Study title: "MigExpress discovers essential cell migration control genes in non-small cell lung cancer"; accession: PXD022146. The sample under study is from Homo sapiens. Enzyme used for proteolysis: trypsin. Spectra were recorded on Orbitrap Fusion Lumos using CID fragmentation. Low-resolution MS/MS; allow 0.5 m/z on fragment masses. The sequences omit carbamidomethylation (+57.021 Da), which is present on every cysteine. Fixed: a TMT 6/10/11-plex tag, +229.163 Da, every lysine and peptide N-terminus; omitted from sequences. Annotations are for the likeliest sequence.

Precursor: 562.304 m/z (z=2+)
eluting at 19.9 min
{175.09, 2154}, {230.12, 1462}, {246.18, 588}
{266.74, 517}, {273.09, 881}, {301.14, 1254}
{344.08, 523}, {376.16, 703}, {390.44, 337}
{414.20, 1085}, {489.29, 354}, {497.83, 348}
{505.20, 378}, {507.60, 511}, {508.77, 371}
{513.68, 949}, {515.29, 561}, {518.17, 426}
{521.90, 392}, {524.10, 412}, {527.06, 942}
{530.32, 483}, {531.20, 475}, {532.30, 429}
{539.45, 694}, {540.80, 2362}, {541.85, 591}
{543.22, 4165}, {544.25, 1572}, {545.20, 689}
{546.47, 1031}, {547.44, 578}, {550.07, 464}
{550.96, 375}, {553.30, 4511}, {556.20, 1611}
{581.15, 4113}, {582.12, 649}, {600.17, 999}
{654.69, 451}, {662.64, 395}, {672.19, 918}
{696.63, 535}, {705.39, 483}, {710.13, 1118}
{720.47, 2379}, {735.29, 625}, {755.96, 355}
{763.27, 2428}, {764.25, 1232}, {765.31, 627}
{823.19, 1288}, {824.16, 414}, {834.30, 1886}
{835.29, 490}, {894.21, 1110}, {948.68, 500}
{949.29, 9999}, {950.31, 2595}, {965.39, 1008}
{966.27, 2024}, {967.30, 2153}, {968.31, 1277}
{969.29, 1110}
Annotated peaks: 175.09 y1 | 524.10 y4 | 581.15 y5 | 710.13 y6 | 823.19 y7 | 301.14 b1 | 414.20 b2 | 543.22 b3 | 600.17 b4 | 763.27 b5 | 834.30 b6 | 949.29 b7 | 344.08 y3-17 | 273.09 a1 | 515.29 a3 | 735.29 a5 | 553.30 p-18^2 | 544.25 b3 isotope | 582.12 y5 isotope | 764.25 b5 isotope | 824.16 y7 isotope | 835.29 b6 isotope | 950.31 b7 isotope
Shortlist:
1. ALEGYADR - 99%
Modified residues: only the fixed ones | Formula: C46[13C]4H79N12[15N]O16 | Intensity explained: 57% | Bond coverage: 7 of 7 | Measured neutral mass: 1122.593 Da | Residues whose order the peaks leave open: none